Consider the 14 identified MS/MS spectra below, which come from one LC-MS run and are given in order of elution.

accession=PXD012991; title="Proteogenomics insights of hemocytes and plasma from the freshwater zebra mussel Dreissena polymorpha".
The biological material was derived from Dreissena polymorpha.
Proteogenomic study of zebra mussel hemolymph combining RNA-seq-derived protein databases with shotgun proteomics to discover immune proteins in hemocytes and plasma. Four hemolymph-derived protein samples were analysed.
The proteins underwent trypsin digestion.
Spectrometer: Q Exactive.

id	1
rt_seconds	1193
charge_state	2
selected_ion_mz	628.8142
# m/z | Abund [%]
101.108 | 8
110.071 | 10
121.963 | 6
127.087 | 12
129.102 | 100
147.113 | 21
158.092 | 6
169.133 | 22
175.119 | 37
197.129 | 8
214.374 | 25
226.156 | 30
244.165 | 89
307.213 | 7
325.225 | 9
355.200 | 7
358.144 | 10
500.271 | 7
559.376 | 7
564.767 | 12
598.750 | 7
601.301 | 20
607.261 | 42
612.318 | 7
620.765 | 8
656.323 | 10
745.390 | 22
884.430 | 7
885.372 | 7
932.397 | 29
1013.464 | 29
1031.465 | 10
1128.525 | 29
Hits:
#1 KPVSDEPMEPK: 99%
Share of listed intensity explained: 69%
Fragment annotation: 147.113 [y1 +K], 244.165 [y2 +P], 601.301 [y5 +PME], 932.397 [y8 +SDE], 1031.465 [y9 +V], 1128.525 [y10 +P], 564.767 [y10(2+)], 226.156 [b2 +KP], 325.225 [b3 +V], 656.323 [b6 +SDE], 884.430 [b8 +PM], 1013.464 [b9 +E], 129.102 [y1-H2O], 355.200 [y3-H2O], 307.213 [b3-H2O], 101.108 [a1], 169.133 [PV-CO internal], 197.129 [PV internal], 358.144 [EPM internal]

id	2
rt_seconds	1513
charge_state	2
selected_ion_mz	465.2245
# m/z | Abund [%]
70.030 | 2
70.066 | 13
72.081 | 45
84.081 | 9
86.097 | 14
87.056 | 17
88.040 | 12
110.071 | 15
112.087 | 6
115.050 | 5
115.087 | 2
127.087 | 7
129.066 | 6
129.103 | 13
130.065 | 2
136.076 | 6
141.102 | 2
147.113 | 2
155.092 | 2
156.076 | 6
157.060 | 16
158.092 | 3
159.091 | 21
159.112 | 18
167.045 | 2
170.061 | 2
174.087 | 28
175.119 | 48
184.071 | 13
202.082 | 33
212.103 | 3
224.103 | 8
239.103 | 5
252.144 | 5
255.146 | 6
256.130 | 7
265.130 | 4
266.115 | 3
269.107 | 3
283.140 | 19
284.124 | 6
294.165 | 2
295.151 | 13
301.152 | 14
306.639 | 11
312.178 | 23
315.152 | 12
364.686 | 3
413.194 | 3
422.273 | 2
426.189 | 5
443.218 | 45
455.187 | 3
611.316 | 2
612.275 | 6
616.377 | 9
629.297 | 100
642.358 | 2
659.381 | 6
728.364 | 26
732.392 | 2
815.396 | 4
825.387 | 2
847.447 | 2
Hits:
#1 NSVWMHR: 99%
Share of listed intensity explained: 71%
Fragment annotation: 175.119 [y1 +R], 312.178 [y2 +H], 443.218 [y3 +M], 629.297 [y4 +W], 315.152 [y4(2+)], 728.364 [y5 +V], 364.686 [y5(2+)], 815.396 [y6 +S], 202.082 [b2 +NS], 301.152 [b3 +V], 158.092 [y1-NH3], 294.165 [y2-H2O], 295.151 [y2-NH3], 426.189 [y3-NH3], 612.275 [y4-NH3], 306.639 [y4-NH3(2+)], 184.071 [b2-H2O], 283.140 [b3-H2O], 284.124 [b3-NH3], 87.056 [a1], 174.087 [a2], 269.107 [MH internal], 455.187 [WMH internal], 72.081 [imm. V], 110.071 [imm. H], 112.087 [imm. R-NH3], 159.091 [imm. W]

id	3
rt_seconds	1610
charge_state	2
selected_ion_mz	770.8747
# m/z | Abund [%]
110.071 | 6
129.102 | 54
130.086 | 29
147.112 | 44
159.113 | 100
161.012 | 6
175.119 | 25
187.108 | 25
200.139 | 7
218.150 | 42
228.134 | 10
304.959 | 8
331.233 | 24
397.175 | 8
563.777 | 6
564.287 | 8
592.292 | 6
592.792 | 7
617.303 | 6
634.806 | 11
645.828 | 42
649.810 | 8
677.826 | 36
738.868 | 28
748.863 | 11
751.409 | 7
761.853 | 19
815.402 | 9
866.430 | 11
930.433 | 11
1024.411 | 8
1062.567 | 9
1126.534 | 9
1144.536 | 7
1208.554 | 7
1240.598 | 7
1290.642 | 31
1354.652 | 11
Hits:
#1 SVGGGGPVDHM[+15.9949]AELAK: 99%
Share of listed intensity explained: 73%
Fragment annotation: 147.112 [y1 +K], 218.150 [y2 +A], 331.233 [y3 +L], 815.402 [y7], 930.433 [y8 +D], 563.777 [y10(2+) +PV], 592.292 [y11(2+) +G], 1240.598 [y12 +G], 1354.652 [y14 +GG], 677.826 [y14(2+)], 187.108 [b2 +SV], 129.102 [y1-H2O], 130.086 [y1-NH3], 200.139 [y2-H2O], 751.409 [y7-CH4SO], 866.430 [y8-CH4SO], 1290.642 [y14-CH4SO], 645.828 [y14-CH4SO(2+)], 159.113 [a2], 110.071 [imm. H], 592.792 [y11(2+) isotope]

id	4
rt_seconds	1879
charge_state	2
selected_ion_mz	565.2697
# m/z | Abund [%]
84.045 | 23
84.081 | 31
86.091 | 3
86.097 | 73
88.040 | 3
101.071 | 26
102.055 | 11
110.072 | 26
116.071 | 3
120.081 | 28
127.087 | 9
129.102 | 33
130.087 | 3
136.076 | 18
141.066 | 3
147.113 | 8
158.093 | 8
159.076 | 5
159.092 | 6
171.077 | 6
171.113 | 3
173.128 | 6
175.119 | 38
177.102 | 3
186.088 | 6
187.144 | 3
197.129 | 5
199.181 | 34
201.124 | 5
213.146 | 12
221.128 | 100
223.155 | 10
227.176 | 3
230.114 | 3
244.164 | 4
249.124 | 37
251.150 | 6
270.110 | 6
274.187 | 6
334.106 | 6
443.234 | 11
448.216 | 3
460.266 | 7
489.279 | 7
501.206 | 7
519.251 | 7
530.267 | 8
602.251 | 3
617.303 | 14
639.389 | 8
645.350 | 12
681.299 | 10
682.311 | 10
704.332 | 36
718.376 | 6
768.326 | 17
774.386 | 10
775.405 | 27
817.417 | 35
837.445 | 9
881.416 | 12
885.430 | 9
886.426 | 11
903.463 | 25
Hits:
#1 TFLSSGNTM[+15.9949]R: 90%
Share of listed intensity explained: 45%
Fragment annotation: 175.119 [y1 +R], 681.299 [y6], 768.326 [y7 +S], 881.416 [y8 +L], 249.124 [b2 +TF], 158.093 [y1-NH3], 530.267 [y5-CH4SO], 617.303 [y6-CH4SO], 704.332 [y7-CH4SO], 817.417 [y8-CH4SO], 221.128 [a2], 86.097 [imm. L/I], 120.081 [imm. F]

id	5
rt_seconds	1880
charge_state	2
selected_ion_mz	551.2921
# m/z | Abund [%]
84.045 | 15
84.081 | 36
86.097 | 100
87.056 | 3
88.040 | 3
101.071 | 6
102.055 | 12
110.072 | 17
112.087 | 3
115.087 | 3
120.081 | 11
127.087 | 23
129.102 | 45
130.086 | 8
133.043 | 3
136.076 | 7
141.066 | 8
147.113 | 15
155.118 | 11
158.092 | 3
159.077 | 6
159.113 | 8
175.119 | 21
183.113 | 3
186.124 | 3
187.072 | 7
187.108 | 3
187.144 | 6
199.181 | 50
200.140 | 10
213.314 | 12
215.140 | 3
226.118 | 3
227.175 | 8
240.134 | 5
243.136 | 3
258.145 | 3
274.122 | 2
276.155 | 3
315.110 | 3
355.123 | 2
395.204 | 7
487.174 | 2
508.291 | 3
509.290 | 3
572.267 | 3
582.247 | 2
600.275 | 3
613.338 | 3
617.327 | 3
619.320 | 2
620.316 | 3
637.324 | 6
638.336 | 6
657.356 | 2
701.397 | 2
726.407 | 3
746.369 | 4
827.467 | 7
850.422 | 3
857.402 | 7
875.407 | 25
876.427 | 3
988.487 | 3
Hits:
#1 LIEENNIEK: 99%
Share of listed intensity explained: 58%
Fragment annotation: 147.113 [y1 +K], 276.155 [y2 +E], 617.327 [y5 +NNI], 746.369 [y6 +E], 875.407 [y7 +E], 988.487 [y8 +I], 227.175 [b2 +LI], 129.102 [y1-H2O], 130.086 [y1-NH3], 258.145 [y2-H2O], 243.136 [y4-H2O(2+)], 857.402 [y7-H2O], 199.181 [a2], 487.174 [EENN internal], 84.045 [imm. E-H2O], 84.081 [imm. K-NH3], 86.097 [imm. L/I], 87.056 [imm. N], 102.055 [imm. E]

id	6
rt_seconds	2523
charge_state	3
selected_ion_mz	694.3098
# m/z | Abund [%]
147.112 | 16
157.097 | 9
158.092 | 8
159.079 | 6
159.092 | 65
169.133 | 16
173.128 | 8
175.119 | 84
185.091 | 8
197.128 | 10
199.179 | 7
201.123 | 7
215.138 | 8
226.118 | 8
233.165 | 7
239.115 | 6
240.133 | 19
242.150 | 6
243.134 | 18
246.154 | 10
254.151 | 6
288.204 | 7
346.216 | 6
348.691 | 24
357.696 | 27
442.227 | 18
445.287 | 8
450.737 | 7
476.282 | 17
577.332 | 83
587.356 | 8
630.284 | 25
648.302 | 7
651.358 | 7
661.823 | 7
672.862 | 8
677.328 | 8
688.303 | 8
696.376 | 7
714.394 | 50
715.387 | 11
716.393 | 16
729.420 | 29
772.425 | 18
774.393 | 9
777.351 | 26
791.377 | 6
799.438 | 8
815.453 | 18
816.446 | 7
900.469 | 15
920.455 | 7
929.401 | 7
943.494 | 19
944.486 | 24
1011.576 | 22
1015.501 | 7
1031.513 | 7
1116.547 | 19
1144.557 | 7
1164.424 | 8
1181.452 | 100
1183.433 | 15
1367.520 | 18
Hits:
#1 NRETEFC[+57.0215]EDWHTSTIR: 99%
Share of listed intensity explained: 58%
Fragment annotation: 175.119 [y1 +R], 288.204 [y2 +I], 476.282 [y4 +ST], 577.332 [y5 +T], 714.394 [y6 +H], 357.696 [y6(2+)], 900.469 [y7 +W], 450.737 [y7(2+)], 1015.501 [y8 +D], 1144.557 [y9 +E], 630.284 [b5], 777.351 [b6 +F], 1181.452 [b9 +C[+57.0215]ED], 1367.520 [b10 +W], 158.092 [y1-NH3], 696.376 [y6-H2O], 348.691 [y6-H2O(2+)], 442.227 [y7-NH3(2+)], 1164.424 [b9-NH3], 688.303 [precursor-H2O(3+)], 197.128 [TI-H2O internal], 215.138 [TI internal], 239.115 [HT internal], 159.092 [imm. W]

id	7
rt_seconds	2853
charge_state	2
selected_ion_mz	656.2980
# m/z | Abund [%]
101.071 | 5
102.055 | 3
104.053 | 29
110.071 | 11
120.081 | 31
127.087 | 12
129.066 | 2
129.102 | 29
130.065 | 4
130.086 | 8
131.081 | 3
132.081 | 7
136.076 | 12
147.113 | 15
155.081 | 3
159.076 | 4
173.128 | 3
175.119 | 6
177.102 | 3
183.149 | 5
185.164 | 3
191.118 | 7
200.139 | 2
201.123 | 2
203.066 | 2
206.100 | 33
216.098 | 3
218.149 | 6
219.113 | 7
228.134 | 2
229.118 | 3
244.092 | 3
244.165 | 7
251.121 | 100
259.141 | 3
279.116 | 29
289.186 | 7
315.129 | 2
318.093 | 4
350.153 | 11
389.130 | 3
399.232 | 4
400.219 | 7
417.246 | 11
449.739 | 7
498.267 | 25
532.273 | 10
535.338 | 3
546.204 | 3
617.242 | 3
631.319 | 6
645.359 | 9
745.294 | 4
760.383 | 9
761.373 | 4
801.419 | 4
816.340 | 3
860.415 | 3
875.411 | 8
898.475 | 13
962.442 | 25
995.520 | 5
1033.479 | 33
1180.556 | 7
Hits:
#1 MFASDDLDQAAK: 99%
Share of listed intensity explained: 68%
Fragment annotation: 147.113 [y1 +K], 218.149 [y2 +A], 289.186 [y3 +A], 417.246 [y4 +Q], 532.273 [y5 +D], 645.359 [y6 +L], 760.383 [y7 +D], 875.411 [y8 +D], 962.442 [y9 +S], 1033.479 [y10 +A], 1180.556 [y11 +F], 279.116 [b2 +MF], 350.153 [b3 +A], 129.102 [y1-H2O], 130.086 [y1-NH3], 200.139 [y2-H2O], 201.123 [y2-NH3], 399.232 [y4-H2O], 400.219 [y4-NH3], 251.121 [a2], 131.081 [AS-CO internal], 159.076 [AS internal], 191.118 [FA-CO internal], 203.066 [SD internal], 216.098 [DQ-CO internal], 219.113 [FA internal], 229.118 [DL internal], 244.092 [DQ internal], 315.129 [DQA internal], 318.093 [SDD internal], 389.130 [ASDD internal], 101.071 [imm. Q], 104.053 [imm. M], 120.081 [imm. F]

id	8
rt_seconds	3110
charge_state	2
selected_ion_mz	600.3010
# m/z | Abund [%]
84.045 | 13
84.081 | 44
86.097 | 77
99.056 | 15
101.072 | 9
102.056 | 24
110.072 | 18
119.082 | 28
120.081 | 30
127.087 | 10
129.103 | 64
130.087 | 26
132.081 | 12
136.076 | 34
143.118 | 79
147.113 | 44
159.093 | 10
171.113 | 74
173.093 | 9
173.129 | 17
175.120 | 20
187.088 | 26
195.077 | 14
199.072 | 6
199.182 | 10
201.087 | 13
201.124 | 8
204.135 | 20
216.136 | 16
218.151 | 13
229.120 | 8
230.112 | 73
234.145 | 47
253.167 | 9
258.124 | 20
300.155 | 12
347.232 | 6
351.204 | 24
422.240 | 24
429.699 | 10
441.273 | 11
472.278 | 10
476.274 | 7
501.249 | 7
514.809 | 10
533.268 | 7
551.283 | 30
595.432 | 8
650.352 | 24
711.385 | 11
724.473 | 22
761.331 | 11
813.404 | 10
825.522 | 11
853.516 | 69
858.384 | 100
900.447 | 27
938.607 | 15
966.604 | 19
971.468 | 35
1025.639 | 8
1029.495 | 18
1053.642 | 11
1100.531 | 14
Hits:
#1 VAESYVEAFGK: 99%
Share of listed intensity explained: 42%
Fragment annotation: 147.113 [y1 +K], 204.135 [y2 +G], 351.204 [y3 +F], 422.240 [y4 +A], 551.283 [y5 +E], 650.352 [y6 +V], 900.447 [y8 +SY], 1029.495 [y9 +E], 1100.531 [y10 +A], 171.113 [b2 +VA], 300.155 [b3 +E], 129.103 [y1-H2O], 130.087 [y1-NH3], 533.268 [y5-H2O], 143.118 [a2], 84.045 [imm. E-H2O], 84.081 [imm. K-NH3], 102.056 [imm. E], 120.081 [imm. F], 136.076 [imm. Y]
Probably co-isolated: TQLPMEYYR/2 at m/z 600.79, with 175.120 [y1], 230.112 [b2], 501.249 [y3], 761.331 [y5], 858.384 [y6], 971.468 [y7]

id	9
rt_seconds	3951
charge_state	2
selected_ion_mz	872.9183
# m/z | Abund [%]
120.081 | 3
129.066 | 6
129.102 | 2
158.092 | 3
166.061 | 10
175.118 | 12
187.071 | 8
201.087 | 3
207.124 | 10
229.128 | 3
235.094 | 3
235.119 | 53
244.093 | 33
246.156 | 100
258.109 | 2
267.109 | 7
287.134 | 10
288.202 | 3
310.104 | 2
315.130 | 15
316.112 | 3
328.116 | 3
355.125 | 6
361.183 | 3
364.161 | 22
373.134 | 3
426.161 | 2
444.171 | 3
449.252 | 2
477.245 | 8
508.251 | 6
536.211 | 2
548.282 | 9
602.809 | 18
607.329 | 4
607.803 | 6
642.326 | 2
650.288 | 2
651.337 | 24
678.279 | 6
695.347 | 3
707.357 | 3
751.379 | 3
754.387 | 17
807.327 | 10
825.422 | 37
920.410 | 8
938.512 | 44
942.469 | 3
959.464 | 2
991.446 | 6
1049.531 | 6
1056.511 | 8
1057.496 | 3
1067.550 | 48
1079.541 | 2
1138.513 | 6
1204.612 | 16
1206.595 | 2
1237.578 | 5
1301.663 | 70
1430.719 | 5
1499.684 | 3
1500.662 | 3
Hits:
#1 GADAEPHEIAFVFDAR: 99%
Share of listed intensity explained: 90%
Fragment annotation: 175.118 [y1 +R], 246.156 [y2 +A], 361.183 [y3 +D], 508.251 [y4 +F], 754.387 [y6 +FV], 825.422 [y7 +A], 938.512 [y8 +I], 1067.550 [y9 +E], 1204.612 [y10 +H], 602.809 [y10(2+)], 1301.663 [y11 +P], 651.337 [y11(2+)], 1430.719 [y12 +E], 751.379 [y13(2+) +A], 129.066 [b2 +GA], 244.093 [b3 +D], 315.130 [b4 +A], 444.171 [b5 +E], 678.279 [b7 +PH], 807.327 [b8 +E], 920.410 [b9 +I], 991.446 [b10 +A], 1138.513 [b11 +F], 1237.578 [b12 +V], 1499.684 [b14 +FD], 158.092 [y1-NH3], 229.128 [y2-NH3], 1049.531 [y9-H2O], 642.326 [y11-H2O(2+)], 426.161 [b5-H2O], 287.134 [a4], 650.288 [a7], 187.071 [AD internal], 201.087 [AE internal], 207.124 [PH-CO internal], 235.119 [PH internal], 258.109 [ADA internal], 267.109 [HE internal], 316.112 [DAE internal], 364.161 [EPH internal], 477.245 [PHEI internal], 548.282 [PHEIA internal], 695.347 [PHEIAF internal], 120.081 [imm. F]

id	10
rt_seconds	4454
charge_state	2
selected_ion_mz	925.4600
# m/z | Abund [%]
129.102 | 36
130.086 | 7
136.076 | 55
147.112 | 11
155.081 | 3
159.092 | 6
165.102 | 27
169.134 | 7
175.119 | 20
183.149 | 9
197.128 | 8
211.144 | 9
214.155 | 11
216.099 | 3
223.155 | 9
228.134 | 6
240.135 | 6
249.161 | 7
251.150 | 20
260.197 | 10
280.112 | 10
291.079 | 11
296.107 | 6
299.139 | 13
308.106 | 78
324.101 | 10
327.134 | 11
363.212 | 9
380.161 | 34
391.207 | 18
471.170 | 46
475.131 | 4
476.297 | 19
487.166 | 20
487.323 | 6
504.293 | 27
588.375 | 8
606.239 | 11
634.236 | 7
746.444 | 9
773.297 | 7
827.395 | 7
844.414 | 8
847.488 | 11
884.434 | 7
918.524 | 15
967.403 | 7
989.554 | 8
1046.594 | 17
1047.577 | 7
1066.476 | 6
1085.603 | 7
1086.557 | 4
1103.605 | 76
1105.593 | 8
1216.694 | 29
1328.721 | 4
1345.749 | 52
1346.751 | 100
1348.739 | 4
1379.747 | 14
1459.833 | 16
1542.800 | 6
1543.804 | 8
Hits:
#1 FC[+57.0215]YYIGGAATSATNILK: 99%
Share of listed intensity explained: 53%
Fragment annotation: 147.112 [y1 +K], 260.197 [y2 +L], 487.323 [y4 +NI], 588.375 [y5 +T], 746.444 [y7 +SA], 847.488 [y8 +T], 918.524 [y9 +A], 989.554 [y10 +A], 1046.594 [y11 +G], 1103.605 [y12 +G], 1216.694 [y13 +I], 1379.747 [y14 +Y], 1542.800 [y15 +Y], 308.106 [b2 +FC[+57.0215]], 471.170 [b3 +Y], 634.236 [b4 +Y], 129.102 [y1-H2O], 130.086 [y1-NH3], 1085.603 [y12-H2O], 280.112 [a2], 606.239 [a4], 216.099 [TN internal], 228.134 [NI internal], 296.107 [C[+57.0215]Y-CO internal], 299.139 [YY-CO internal], 324.101 [C[+57.0215]Y internal], 327.134 [YY internal], 487.166 [C[+57.0215]YY internal], 136.076 [imm. Y], 1543.804 [y15 isotope]

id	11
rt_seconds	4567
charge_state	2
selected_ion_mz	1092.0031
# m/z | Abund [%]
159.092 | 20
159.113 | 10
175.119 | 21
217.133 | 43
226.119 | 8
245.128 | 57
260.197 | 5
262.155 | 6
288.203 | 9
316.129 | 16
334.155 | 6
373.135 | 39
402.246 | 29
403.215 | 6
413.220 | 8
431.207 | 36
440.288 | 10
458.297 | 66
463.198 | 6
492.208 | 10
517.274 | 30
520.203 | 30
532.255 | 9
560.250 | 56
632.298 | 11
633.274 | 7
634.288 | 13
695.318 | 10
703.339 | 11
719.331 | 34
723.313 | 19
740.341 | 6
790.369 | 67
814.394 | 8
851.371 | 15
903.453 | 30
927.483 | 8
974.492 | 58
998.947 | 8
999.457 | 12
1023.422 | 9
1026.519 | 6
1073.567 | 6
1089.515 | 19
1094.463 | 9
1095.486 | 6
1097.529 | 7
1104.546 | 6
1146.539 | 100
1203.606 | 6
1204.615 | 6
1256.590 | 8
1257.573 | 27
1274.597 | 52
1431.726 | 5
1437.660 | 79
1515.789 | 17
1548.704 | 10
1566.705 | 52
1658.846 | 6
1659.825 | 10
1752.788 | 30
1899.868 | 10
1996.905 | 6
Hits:
#1 SVPFWEYQGDAIASDDNIR: 99%
Share of listed intensity explained: 73%
Fragment annotation: 175.119 [y1 +R], 288.203 [y2 +I], 402.246 [y3 +N], 517.274 [y4 +D], 632.298 [y5 +D], 719.331 [y6 +S], 790.369 [y7 +A], 903.453 [y8 +I], 974.492 [y9 +A], 1089.515 [y10 +D], 1146.539 [y11 +G], 1274.597 [y12 +Q], 1437.660 [y13 +Y], 1566.705 [y14 +E], 1752.788 [y15 +W], 1996.905 [y17 +PF], 998.947 [y17(2+)], 1256.590 [y12-H2O], 1257.573 [y12-NH3], 1548.704 [y14-H2O], 413.220 [b4-H2O], 159.113 [a2], 217.133 [PF-CO internal], 245.128 [PF internal], 316.129 [WE internal], 334.155 [FW internal], 431.207 [PFW internal], 463.198 [FWE internal], 560.250 [PFWE internal], 723.313 [PFWEY internal], 851.371 [PFWEYQ internal], 159.092 [imm. W], 999.457 [y17(2+) isotope]

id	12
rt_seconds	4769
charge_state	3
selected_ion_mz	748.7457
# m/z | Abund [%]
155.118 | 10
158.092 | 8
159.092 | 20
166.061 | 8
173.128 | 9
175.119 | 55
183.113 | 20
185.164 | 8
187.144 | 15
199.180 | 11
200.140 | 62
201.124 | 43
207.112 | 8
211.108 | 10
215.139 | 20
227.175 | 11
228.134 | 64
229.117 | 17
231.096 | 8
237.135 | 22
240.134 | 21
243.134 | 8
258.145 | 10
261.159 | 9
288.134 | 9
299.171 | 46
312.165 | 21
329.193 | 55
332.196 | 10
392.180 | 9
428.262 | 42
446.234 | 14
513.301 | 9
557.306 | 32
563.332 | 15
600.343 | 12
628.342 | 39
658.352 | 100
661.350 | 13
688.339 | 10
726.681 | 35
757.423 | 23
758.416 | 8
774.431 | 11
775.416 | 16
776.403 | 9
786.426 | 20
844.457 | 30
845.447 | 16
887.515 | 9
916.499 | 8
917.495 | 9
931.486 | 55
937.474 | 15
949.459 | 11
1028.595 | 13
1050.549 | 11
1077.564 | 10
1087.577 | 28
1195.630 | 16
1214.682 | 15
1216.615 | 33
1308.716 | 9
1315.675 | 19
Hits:
#1 NLAFLLEKVEGVSSVTEVPGR: 99%
Share of listed intensity explained: 68%
Fragment annotation: 175.119 [y1 +R], 329.193 [y3 +PG], 428.262 [y4 +V], 557.306 [y5 +E], 658.352 [y6 +T], 757.423 [y7 +V], 844.457 [y8 +S], 931.486 [y9 +S], 1087.577 [y11 +GV], 1216.615 [y12 +E], 1315.675 [y13 +V], 228.134 [b2 +NL], 299.171 [b3 +A], 446.234 [b4 +F], 1214.682 [b11], 158.092 [y1-NH3], 312.165 [y3-NH3], 211.108 [b2-NH3], 200.140 [a2], 173.128 [VT-CO internal], 183.113 [VT-H2O internal], 199.180 [LL-CO internal], 201.124 [VT internal], 215.139 [LE-CO internal], 227.175 [LL internal], 229.117 [VE internal], 231.096 [TE internal], 240.134 [EK-H2O internal], 243.134 [LE internal], 258.145 [EK internal], 261.159 [FL internal], 332.196 [LAF internal]

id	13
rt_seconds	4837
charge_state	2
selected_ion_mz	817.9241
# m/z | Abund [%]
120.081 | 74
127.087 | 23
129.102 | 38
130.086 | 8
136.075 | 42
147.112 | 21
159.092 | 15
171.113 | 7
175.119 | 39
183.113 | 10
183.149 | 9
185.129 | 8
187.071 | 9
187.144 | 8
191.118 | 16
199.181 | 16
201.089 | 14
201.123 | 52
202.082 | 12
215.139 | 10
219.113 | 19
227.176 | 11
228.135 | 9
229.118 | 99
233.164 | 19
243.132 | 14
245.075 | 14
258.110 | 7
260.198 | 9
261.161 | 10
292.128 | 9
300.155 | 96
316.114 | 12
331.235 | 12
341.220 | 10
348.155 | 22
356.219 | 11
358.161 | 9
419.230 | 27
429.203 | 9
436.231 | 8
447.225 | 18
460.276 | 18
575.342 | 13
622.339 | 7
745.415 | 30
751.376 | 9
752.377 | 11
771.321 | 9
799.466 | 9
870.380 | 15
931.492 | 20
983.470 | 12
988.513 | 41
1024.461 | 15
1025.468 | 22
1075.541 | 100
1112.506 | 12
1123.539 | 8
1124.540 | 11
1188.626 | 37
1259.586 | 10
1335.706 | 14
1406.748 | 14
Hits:
#1 VEAFISGWGLDEALK: 99%
Share of listed intensity explained: 65%
Fragment annotation: 147.112 [y1 +K], 260.198 [y2 +L], 331.235 [y3 +A], 460.276 [y4 +E], 745.415 [y7 +GLD], 931.492 [y8 +W], 988.513 [y9 +G], 1075.541 [y10 +S], 1188.626 [y11 +I], 1335.706 [y12 +F], 1406.748 [y13 +A], 229.118 [b2 +VE], 300.155 [b3 +A], 447.225 [b4 +F], 129.102 [y1-H2O], 130.086 [y1-NH3], 201.123 [a2], 419.230 [a4], 171.113 [GL internal], 185.129 [AL internal], 191.118 [AF-CO internal], 219.113 [AF internal], 233.164 [FI-CO internal], 245.075 [DE internal], 261.161 [FI internal], 348.155 [EAF internal], 358.161 [LDE internal], 120.081 [imm. F], 159.092 [imm. W]
Probably co-isolated: EADELFAAGEYQVGTDESVFNR/3 at m/z 816.37, with 175.119 [y1], 201.089 [b2], 316.114 [b3], 436.231 [y3], 751.376 [y6], 1123.539 [y10]

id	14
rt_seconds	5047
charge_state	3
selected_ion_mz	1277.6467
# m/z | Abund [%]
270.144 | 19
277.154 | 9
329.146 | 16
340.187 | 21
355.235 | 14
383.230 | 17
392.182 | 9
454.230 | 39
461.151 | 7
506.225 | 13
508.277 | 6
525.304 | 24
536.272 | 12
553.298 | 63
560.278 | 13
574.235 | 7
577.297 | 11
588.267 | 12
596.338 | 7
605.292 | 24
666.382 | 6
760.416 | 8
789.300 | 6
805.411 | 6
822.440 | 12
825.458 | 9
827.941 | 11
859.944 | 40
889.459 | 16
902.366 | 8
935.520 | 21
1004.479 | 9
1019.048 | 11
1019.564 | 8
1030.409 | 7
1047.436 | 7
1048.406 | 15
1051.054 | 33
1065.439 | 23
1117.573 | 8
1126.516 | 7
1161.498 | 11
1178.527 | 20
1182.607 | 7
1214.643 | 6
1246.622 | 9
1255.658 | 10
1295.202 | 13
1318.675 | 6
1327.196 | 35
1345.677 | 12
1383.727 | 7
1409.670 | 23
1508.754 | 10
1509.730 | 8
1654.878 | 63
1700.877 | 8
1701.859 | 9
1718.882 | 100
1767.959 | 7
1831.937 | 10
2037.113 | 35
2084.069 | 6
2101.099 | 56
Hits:
#1 YLDNVSDEEIPELNVPTAIPLVYELDENM[+15.9949]RPVK: 90%
Share of listed intensity explained: 82%
Fragment annotation: 760.416 [y6], 889.459 [y7 +E], 1004.479 [y8 +D], 1117.573 [y9 +L], 1246.622 [y10 +E], 1409.670 [y11 +Y], 1508.754 [y12 +V], 1718.882 [y14 +PL], 859.944 [y14(2+)], 1831.937 [y15 +I], 2101.099 [y18 +PTA], 1051.054 [y18(2+)], 1327.196 [y23(2+)], 1383.727 [y24(2+) +I], 277.154 [b2 +YL], 392.182 [b3 +D], 506.225 [b4 +N], 605.292 [b5 +V], 1065.439 [b9], 1178.527 [b10 +I], 825.458 [y7-CH4SO], 1182.607 [y10-CH4SO], 1345.677 [y11-CH4SO], 1654.878 [y14-CH4SO], 1700.877 [y14-H2O], 1701.859 [y14-NH3], 827.941 [y14-CH4SO(2+)], 1767.959 [y15-CH4SO], 2037.113 [y18-CH4SO], 2084.069 [y18-NH3], 1019.048 [y18-CH4SO(2+)], 1295.202 [y23-CH4SO(2+)], 1318.675 [y23-NH3(2+)], 588.267 [b5-NH3], 1047.436 [b9-H2O], 1048.406 [b9-NH3], 1161.498 [b10-NH3], 577.297 [a5], 270.144 [PTA internal], 329.146 [DNV internal], 340.187 [EIP internal], 383.230 [PTAI internal], 454.230 [PELN internal], 461.151 [SDEE internal], 553.298 [PELNV internal]